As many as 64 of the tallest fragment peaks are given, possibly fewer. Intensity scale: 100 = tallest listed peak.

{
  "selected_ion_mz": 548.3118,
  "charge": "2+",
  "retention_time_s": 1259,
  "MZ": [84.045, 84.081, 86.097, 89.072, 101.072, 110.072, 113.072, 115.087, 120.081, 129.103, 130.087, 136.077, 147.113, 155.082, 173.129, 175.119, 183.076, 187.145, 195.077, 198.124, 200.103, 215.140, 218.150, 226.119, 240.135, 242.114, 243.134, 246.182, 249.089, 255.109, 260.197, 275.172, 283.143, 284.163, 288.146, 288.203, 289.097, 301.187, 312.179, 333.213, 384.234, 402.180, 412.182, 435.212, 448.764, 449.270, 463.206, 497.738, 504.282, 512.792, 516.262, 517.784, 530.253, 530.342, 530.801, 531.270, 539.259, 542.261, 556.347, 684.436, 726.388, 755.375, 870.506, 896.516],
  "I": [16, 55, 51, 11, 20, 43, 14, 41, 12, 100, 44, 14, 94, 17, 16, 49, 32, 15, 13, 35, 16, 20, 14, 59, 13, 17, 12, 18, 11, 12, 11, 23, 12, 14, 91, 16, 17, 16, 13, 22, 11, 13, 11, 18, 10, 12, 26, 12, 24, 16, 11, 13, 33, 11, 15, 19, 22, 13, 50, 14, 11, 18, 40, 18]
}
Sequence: no peptide assigned

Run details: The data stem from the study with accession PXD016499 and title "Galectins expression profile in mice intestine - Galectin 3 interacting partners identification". The sample material stems from Mus musculus. Experimental condition: strain: C57BL/6; material: jejunum enterocytes. Digested with trypsin. Spectra were acquired by HCD fragmentation.